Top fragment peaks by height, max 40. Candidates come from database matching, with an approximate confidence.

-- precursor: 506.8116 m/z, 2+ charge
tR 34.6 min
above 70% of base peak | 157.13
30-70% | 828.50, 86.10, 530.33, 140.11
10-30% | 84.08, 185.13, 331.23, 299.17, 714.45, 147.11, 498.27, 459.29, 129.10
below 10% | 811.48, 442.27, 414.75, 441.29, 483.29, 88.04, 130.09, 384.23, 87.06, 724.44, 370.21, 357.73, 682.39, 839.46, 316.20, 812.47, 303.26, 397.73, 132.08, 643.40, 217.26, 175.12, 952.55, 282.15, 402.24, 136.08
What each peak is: 147.11 is y1 | 331.23 is y2 | 459.29 is y3 | 530.33 is y4 | 714.45 is y5 | 357.73 is y5++ | 828.50 is y6 | 414.75 is y6++ | 185.13 is b2 | 299.17 is b3 | 483.29 is b4 | 682.39 is b6 | 129.10 is y1-H2O | 130.09 is y1-NH3 | 442.27 is y3-NH3 | 811.48 is y6-NH3 | 282.15 is b3-NH3 | 157.13 is a2 | 370.21 is int(NK(+56.03)A) | 384.23 is int(K(+56.03)AQ) | 498.27 is int(NK(+56.03)AQ) | 84.08 is imm(K-NH3) | 86.10 is imm(L/I) | 87.06 is imm(N)
Top hit: AINK(+56.03)AQK(+56.03)K
Chance of being right: 90%
Alternatives: -
PTMs: propionylation on K4 and propionylation on K7
Elemental formula: C45H81N13O13
Share of listed intensity explained: 83%
Cleavages seen: 6 of 7
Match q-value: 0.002
Order not fixed by the main ion series: A1-I2

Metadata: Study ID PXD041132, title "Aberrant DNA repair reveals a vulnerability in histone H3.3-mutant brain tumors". Species: Homo sapiens. Experimental condition: strain: U2OS; material: cells (histone gel bands from total extract). Cleavage enzyme: trypsin. Fragment spectra were generated by HCD and measured on Q Exactive HF.